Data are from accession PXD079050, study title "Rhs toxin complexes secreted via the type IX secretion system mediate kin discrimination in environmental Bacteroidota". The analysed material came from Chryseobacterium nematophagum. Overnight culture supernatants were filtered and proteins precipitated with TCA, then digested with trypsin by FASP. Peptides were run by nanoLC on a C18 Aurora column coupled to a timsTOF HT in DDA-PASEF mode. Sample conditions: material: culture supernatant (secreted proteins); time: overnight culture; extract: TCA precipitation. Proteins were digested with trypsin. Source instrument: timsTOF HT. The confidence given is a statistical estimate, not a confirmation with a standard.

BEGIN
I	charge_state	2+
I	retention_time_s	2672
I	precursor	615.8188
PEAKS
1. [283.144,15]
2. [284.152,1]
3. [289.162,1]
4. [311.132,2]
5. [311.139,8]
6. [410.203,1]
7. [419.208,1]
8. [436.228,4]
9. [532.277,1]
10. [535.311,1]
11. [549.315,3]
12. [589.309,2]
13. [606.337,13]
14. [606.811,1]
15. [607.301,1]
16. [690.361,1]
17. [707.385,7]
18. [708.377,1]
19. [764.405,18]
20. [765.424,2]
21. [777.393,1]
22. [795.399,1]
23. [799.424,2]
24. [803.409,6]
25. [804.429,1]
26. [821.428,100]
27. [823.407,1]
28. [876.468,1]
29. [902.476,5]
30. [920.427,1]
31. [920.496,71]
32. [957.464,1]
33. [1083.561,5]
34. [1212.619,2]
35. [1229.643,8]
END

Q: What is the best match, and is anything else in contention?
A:
#1 FYVGGTGLFGGR, probability 99%

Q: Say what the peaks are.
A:
| m/z | ion |
|---|---|
| 289.16 | y3 |
| 436.23 | y4 |
| 549.32 | y5 |
| 606.34 | y6 |
| 707.39 | y7 |
| 764.41 | y8 |
| 821.43 | y9 |
| 920.50 | y10 |
| 1083.56 | y11 |
| 311.14 | b2 |
| 795.40 | b8 |
| 419.21 | y4-NH3 |
| 589.31 | y6-NH3 |
| 690.36 | y7-NH3 |
| 777.39 | b8-H2O |
| 283.14 | a2 |
| 606.81 | precursor-H2O^2 |
| 607.30 | precursor-NH3^2 |

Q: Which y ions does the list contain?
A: y3, y4, y5, y6, y7, y8, y9, y10 and y11.

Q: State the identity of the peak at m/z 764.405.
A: The m/z 764.405 peak is y8, meaning the last 8 residues (GTGLFGGR), charge 1+.

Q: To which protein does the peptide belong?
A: Outer membrane protein assembly factor BamA (bamA, A0A3M7TE86), residues 711 to 722.